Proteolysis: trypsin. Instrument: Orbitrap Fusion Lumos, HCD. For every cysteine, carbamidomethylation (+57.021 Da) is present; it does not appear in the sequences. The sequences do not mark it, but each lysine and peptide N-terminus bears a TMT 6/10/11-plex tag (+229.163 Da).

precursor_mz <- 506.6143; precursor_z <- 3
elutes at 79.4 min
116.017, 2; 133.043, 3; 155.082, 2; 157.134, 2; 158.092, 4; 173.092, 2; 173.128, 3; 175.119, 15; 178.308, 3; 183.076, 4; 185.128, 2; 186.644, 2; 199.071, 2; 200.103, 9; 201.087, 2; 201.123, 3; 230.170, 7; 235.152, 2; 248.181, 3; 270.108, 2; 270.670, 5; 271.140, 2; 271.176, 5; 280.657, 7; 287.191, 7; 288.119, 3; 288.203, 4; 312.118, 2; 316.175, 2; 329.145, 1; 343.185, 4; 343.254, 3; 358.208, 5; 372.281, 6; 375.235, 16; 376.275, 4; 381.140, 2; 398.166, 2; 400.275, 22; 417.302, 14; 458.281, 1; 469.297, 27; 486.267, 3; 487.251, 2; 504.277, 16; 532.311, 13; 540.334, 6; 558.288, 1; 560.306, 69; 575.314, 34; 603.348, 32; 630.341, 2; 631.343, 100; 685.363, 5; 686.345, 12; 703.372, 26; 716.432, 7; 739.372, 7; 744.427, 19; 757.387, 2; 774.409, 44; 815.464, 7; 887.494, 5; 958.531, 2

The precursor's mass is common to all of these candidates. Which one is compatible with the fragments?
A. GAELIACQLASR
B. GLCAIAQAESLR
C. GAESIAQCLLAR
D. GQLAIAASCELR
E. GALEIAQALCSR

Option B, GLCAIAQAESLR.

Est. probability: 0.99
Explained peaks: 133.043 -> imm(C(cam)) | 157.134 -> AI-CO internal | 158.092 -> y1-NH3+ | 173.092 -> AE-CO internal | 173.128 -> SL-CO internal | 175.119 -> y1+ | 183.076 -> AE-H2O internal | 185.128 -> AI internal | 200.103 -> AQ internal | 201.087 -> AE internal | 201.123 -> SL internal | 230.170 -> intact tag | 270.108 -> AES-H2O internal | 271.140 -> AQA internal | 271.176 -> y2-NH3+ | 287.191 -> b1+ | 288.119 -> AES internal | 288.203 -> y2+ | 329.145 -> QAE internal | 343.185 -> y6-H2O++ | 358.208 -> y3-NH3+ | 372.281 -> a2+ | 375.235 -> y3+ | 400.275 -> b2+ | 486.267 -> y4-H2O+ | 487.251 -> y4-NH3+ | 504.277 -> y4+ | 532.311 -> a3+ | 558.288 -> y5-NH3+ | 560.306 -> b3+ | 575.314 -> y5+ | 603.348 -> a4+ | 631.343 -> b4+ | 685.363 -> y6-H2O+ | 686.345 -> y6-NH3+ | 703.372 -> y6+ | 716.432 -> a5+ | 744.427 -> b5+ | 757.387 -> y7-NH3+ | 774.409 -> y7+ | 815.464 -> b6+ | 887.494 -> y8+ | 958.531 -> y9+